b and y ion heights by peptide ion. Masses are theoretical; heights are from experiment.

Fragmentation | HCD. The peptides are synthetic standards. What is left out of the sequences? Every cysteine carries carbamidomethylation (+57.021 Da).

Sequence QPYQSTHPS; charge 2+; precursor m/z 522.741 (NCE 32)
mz=106.050 h=0.026 label=y1 / mz=203.103 h=1.000 label=y2 / mz=340.162 h=0.130 label=y3 / mz=389.182 h=0.133 label=b3 / mz=441.209 h=0.091 label=y4 / mz=458.712 h=0.049 label=y8²⁺ / mz=470.220 h=0.073 label=b8²⁺ / mz=528.241 h=0.422 label=y5
mz=656.300 h=0.177 label=y6 / mz=819.363 h=0.210 label=y7

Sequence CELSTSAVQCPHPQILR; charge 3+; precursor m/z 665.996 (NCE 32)
mz=175.119 h=0.259 label=y1 / mz=288.203 h=0.058 label=y2 / mz=290.081 h=1.000 label=b2 / mz=382.232 h=0.025 label=y6²⁺ / mz=403.165 h=0.298 label=b3 / mz=430.759 h=0.058 label=y7²⁺ / mz=490.197 h=0.035 label=b4 / mz=510.774 h=0.087 label=y8²⁺
mz=529.346 h=0.030 label=y4 / mz=574.803 h=0.111 label=y9²⁺ / mz=624.338 h=0.188 label=y10²⁺ / mz=626.398 h=0.541 label=y5 / mz=659.856 h=0.147 label=y11²⁺ / mz=703.372 h=0.246 label=y12²⁺ / mz=753.896 h=0.200 label=y13²⁺ / mz=763.457 h=0.098 label=y6
mz=797.412 h=0.342 label=y14²⁺ / mz=853.954 h=0.169 label=y15²⁺ / mz=860.510 h=0.725 label=y7 / mz=918.475 h=0.065 label=y16²⁺ / mz=1020.541 h=0.337 label=y8 / mz=1148.599 h=0.315 label=y9 / mz=1247.668 h=0.074 label=y10 / mz=1318.705 h=0.026 label=y11

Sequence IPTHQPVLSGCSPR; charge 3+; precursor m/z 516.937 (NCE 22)
mz=175.119 h=0.017 label=y1 / mz=211.144 h=0.018 label=b2 / mz=260.121 h=0.060 label=y4²⁺ / mz=272.172 h=0.043 label=y2 / mz=288.632 h=0.064 label=y5²⁺ / mz=289.158 h=0.024 label=b5²⁺ / mz=332.148 h=0.192 label=y6²⁺ / mz=337.685 h=0.129 label=b6²⁺
mz=359.204 h=0.130 label=y3 / mz=387.219 h=0.792 label=b7²⁺ / mz=388.690 h=0.195 label=y7²⁺ / mz=443.761 h=0.253 label=b8²⁺ / mz=449.251 h=0.022 label=b4 / mz=486.750 h=0.113 label=y9²⁺ / mz=487.277 h=0.105 label=b9²⁺ / mz=515.788 h=0.053 label=b10²⁺
mz=519.234 h=0.144 label=y4 / mz=576.256 h=0.438 label=y5 / mz=577.309 h=0.074 label=b5 / mz=663.288 h=1.000 label=y6 / mz=669.833 h=0.109 label=y12²⁺ / mz=718.359 h=0.477 label=y13²⁺ / mz=773.430 h=0.456 label=b7 / mz=776.372 h=0.750 label=y7
mz=875.440 h=0.020 label=y8 / mz=886.515 h=0.154 label=b8 / mz=972.493 h=0.064 label=y9 / mz=1100.552 h=0.022 label=y10

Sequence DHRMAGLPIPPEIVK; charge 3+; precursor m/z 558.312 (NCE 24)
mz=147.113 h=0.007 label=y1 / mz=334.650 h=0.046 label=b6²⁺ / mz=341.710 h=0.284 label=y6²⁺ / mz=359.265 h=0.004 label=y3 / mz=391.192 h=0.383 label=b7²⁺ / mz=439.719 h=0.518 label=b8²⁺ / mz=446.779 h=0.275 label=y8²⁺ / mz=496.261 h=0.255 label=b9²⁺
mz=544.787 h=0.014 label=b10²⁺ / mz=585.361 h=0.040 label=y5 / mz=611.272 h=0.006 label=b5 / mz=657.835 h=0.006 label=b12²⁺ / mz=668.293 h=0.064 label=b6 / mz=682.413 h=1.000 label=y6 / mz=710.921 h=0.004 label=y13²⁺ / mz=714.377 h=0.007 label=b13²⁺
mz=781.377 h=0.579 label=b7 / mz=795.497 h=0.052 label=y7 / mz=892.550 h=0.260 label=y8 / mz=991.514 h=0.099 label=b9

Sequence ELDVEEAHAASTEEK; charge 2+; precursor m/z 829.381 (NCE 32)
mz=147.113 h=0.291 label=y1 / mz=243.134 h=0.135 label=b2 / mz=276.155 h=0.378 label=y2 / mz=358.161 h=0.722 label=b3 / mz=457.229 h=0.166 label=b4 / mz=506.246 h=0.129 label=y4 / mz=536.749 h=0.118 label=y10²⁺ / mz=586.272 h=0.107 label=b5
mz=593.278 h=0.341 label=y5 / mz=601.270 h=0.135 label=y11²⁺ / mz=650.804 h=0.478 label=y12²⁺ / mz=664.315 h=0.551 label=y6 / mz=708.318 h=0.457 label=y13²⁺ / mz=735.352 h=0.784 label=y7 / mz=764.860 h=0.163 label=y14²⁺ / mz=786.352 h=0.089 label=b7
mz=872.411 h=1.000 label=y8 / mz=923.411 h=0.189 label=b8 / mz=943.448 h=0.724 label=y9 / mz=994.448 h=0.181 label=b9 / mz=1072.491 h=0.530 label=y10 / mz=1201.533 h=0.801 label=y11 / mz=1300.602 h=0.254 label=y12 / mz=1415.629 h=0.327 label=y13

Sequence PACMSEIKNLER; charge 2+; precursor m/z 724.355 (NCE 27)
mz=169.097 h=0.152 label=b2 / mz=175.119 h=0.289 label=y1 / mz=304.162 h=0.053 label=y2 / mz=329.128 h=0.636 label=b3 / mz=417.246 h=0.053 label=y3 / mz=460.168 h=0.168 label=b4 / mz=531.289 h=0.270 label=y4 / mz=547.200 h=0.067 label=b5
mz=560.295 h=0.046 label=y9²⁺ / mz=640.310 h=1.000 label=y10²⁺ / mz=659.383 h=0.375 label=y5 / mz=675.829 h=0.705 label=y11²⁺ / mz=772.468 h=0.310 label=y6 / mz=789.327 h=0.184 label=b7 / mz=901.510 h=0.222 label=y7 / mz=988.542 h=0.617 label=y8
mz=1119.583 h=0.388 label=y9 / mz=1273.592 h=0.119 label=b11 / mz=1279.613 h=0.336 label=y10 / mz=1350.650 h=0.086 label=y11

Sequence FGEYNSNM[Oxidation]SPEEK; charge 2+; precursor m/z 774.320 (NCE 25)
mz=147.113 h=0.210 label=y1 / mz=205.097 h=0.436 label=b2 / mz=276.155 h=0.263 label=y2 / mz=334.140 h=0.925 label=b3 / mz=405.198 h=0.060 label=y3 / mz=469.200 h=0.230 label=y8²⁺ / mz=497.203 h=0.277 label=b4 / mz=502.251 h=1.000 label=y4
mz=526.222 h=0.056 label=y9²⁺ / mz=589.283 h=0.585 label=y5 / mz=607.753 h=0.315 label=y10²⁺ / mz=611.246 h=0.192 label=b5 / mz=672.275 h=0.135 label=y11²⁺ / mz=698.278 h=0.065 label=b6 / mz=700.785 h=0.143 label=y12²⁺ / mz=736.318 h=0.232 label=y6
mz=812.321 h=0.037 label=b7 / mz=850.361 h=0.438 label=y7 / mz=937.393 h=0.790 label=y8 / mz=959.356 h=0.069 label=b8 / mz=1046.388 h=0.107 label=b9 / mz=1051.436 h=0.861 label=y9 / mz=1143.441 h=0.006 label=b10 / mz=1214.499 h=0.439 label=y10
mz=1272.484 h=0.065 label=b11 / mz=1343.542 h=0.055 label=y11 / mz=1400.563 h=0.064 label=y12 / mz=1401.526 h=0.092 label=b12

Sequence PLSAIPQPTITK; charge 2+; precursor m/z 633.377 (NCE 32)
mz=147.113 h=0.145 label=y1 / mz=211.144 h=0.534 label=b2 / mz=248.160 h=0.084 label=y2 / mz=298.176 h=0.237 label=b3 / mz=361.245 h=0.026 label=y3 / mz=369.213 h=0.568 label=b4 / mz=392.732 h=0.021 label=y7²⁺ / mz=482.297 h=0.143 label=b5
mz=559.345 h=0.481 label=y5 / mz=784.456 h=1.000 label=y7 / mz=897.540 h=0.086 label=y8 / mz=968.578 h=0.057 label=y9 / mz=1055.609 h=0.349 label=y10 / mz=1168.694 h=0.073 label=y11

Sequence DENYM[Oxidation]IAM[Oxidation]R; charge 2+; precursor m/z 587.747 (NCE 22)
mz=175.119 h=0.207 label=y1 / mz=245.077 h=0.647 label=b2 / mz=322.154 h=0.309 label=y2 / mz=327.159 h=0.013 label=y5²⁺ / mz=359.120 h=0.543 label=b3 / mz=393.191 h=0.971 label=y3 / mz=408.691 h=0.126 label=y6²⁺ / mz=465.712 h=1.000 label=y7²⁺
mz=506.276 h=0.717 label=y4 / mz=522.183 h=0.297 label=b4 / mz=530.234 h=0.056 label=y8²⁺ / mz=653.311 h=0.969 label=y5 / mz=669.218 h=0.306 label=b5 / mz=782.303 h=0.188 label=b6 / mz=816.374 h=0.671 label=y6 / mz=853.340 h=0.079 label=b7
mz=930.417 h=0.562 label=y7 / mz=1000.375 h=0.070 label=b8

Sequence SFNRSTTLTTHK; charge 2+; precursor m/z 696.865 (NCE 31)
mz=147.113 h=0.218 label=y1 / mz=235.108 h=0.044 label=b2 / mz=284.172 h=0.659 label=y2 / mz=385.219 h=0.232 label=y3 / mz=486.267 h=0.177 label=y4 / mz=504.759 h=0.041 label=b9²⁺ / mz=505.252 h=0.078 label=b4 / mz=522.793 h=0.028 label=y9²⁺
mz=579.815 h=0.032 label=y10²⁺ / mz=592.284 h=0.054 label=b5 / mz=599.351 h=0.039 label=y5 / mz=623.812 h=0.299 label=b11²⁺ / mz=653.349 h=0.032 label=y11²⁺ / mz=693.331 h=0.065 label=b6 / mz=700.399 h=0.024 label=y6 / mz=794.379 h=0.112 label=b7
mz=801.446 h=0.055 label=y7 / mz=888.479 h=0.069 label=y8 / mz=907.463 h=0.297 label=b8 / mz=1008.511 h=0.363 label=b9 / mz=1109.559 h=1.000 label=b10 / mz=1246.617 h=0.192 label=b11